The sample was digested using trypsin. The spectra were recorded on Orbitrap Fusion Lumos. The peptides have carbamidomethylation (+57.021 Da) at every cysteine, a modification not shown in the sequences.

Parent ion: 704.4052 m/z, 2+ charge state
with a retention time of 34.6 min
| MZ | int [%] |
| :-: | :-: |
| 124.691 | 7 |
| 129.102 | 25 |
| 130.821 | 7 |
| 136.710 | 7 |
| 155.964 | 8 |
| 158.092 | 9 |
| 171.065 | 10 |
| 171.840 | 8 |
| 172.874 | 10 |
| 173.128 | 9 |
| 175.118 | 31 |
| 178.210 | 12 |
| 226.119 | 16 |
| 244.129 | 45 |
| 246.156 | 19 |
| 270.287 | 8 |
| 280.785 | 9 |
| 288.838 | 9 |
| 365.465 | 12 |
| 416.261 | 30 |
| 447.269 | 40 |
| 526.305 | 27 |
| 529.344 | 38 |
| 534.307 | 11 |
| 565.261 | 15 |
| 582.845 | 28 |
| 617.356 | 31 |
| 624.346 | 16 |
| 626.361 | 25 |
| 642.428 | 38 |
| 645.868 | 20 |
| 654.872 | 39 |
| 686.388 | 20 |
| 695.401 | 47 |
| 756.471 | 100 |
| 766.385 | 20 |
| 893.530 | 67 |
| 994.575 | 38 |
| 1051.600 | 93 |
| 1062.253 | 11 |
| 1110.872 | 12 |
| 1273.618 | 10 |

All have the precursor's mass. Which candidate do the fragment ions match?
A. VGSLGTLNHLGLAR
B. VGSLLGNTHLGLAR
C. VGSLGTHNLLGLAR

C, which is VGSLGTHNLLGLAR.

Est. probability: 0.99
Identified fragments: 129.10: a2, 158.09: y1-NH3, 175.12: y1, 226.12: b3-H2O, 244.13: b3, 246.16: y2, 416.26: y4, 447.27: y8++, 526.31: y10++, 529.34: y5, 582.85: y11++, 617.36: b13++, 626.36: y12++, 642.43: y6, 645.87: y13-H2O++, 654.87: y13++, 695.40: precursor-H2O++, 756.47: y7, 766.39: b8, 893.53: y8, 994.58: y9, 1051.60: y10